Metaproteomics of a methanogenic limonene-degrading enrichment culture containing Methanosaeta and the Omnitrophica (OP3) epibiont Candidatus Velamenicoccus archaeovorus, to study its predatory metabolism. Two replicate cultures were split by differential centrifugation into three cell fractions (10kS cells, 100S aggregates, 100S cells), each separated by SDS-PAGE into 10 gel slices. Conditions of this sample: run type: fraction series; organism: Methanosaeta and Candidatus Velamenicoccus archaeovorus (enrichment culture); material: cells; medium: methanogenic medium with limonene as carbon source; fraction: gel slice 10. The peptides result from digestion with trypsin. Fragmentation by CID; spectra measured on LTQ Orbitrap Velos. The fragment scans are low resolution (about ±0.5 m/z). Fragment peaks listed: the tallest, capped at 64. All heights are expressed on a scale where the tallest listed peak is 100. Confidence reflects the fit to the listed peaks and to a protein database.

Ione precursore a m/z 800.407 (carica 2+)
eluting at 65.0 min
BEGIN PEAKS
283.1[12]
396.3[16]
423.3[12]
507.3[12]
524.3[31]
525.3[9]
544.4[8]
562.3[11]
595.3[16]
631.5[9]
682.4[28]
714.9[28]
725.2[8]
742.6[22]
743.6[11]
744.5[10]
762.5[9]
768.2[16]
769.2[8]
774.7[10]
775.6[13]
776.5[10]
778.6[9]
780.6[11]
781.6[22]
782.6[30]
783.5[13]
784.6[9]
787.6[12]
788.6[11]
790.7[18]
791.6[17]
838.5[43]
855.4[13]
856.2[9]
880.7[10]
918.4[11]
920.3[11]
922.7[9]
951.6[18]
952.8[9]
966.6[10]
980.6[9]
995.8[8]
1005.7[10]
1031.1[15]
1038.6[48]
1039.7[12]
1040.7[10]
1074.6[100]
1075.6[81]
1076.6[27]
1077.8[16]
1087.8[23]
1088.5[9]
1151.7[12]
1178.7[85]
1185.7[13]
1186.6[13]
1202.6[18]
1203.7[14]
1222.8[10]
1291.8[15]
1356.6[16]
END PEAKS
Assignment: M(ox)TEAISLGVSGFFPK (near certain)
Modifications: oxidation on M1
Calculated monoisotopic mass: 1598.8014 Da
Backbone bonds with an ion: 9 of 14
Measured neutral mass: 1598.799 Da
Order taken from the database: M1-E3, G11-F13, P14-K15
Peak assignments: y10 1038.6, y8 838.5, y6 682.4, y7 781.6, y9 951.6, b13 1356.6, y5 595.3, y11 1151.7, y10 13C 1039.7, b9 918.4, b5 562.3, y12 1222.8, b7 762.5, y9 13C 952.8, b5-18 544.4